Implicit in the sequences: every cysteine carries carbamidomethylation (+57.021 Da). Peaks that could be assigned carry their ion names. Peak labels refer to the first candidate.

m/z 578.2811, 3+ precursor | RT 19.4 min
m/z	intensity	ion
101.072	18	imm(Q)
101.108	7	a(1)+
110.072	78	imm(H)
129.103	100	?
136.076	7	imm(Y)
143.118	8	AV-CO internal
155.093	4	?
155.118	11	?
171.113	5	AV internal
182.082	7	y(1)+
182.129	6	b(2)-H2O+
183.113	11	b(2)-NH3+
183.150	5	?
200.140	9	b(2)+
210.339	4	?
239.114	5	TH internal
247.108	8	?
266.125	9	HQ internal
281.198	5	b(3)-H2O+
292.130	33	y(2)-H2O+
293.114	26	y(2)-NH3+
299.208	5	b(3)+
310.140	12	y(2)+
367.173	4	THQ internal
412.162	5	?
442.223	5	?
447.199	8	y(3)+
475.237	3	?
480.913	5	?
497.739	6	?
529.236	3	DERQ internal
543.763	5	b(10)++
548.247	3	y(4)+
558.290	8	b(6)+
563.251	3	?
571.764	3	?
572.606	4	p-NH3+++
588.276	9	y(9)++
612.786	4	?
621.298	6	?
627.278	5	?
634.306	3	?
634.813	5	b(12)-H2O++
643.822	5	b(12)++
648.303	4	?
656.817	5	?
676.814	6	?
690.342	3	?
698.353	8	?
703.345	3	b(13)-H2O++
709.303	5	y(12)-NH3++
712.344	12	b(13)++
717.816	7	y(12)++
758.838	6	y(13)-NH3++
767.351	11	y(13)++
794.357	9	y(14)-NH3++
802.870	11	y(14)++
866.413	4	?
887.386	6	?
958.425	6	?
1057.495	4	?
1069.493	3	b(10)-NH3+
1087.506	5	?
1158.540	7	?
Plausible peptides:
#1 KAVGSDERQDVTHQY: very strong, 99%
PTMs: none; Monoisotopic mass: 1731.8176 Da; Precursor error: +2.2 ppm; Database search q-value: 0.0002; Order taken from the database: G4-D6, E7-D10

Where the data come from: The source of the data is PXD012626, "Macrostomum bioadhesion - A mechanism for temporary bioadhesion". Species sampled: Macrostomum lignano. Sample conditions: strain: DV1; material: tail tissue; extract: deglycosylated. The sample was digested using Lys-N. Acquired on Q Exactive with HCD.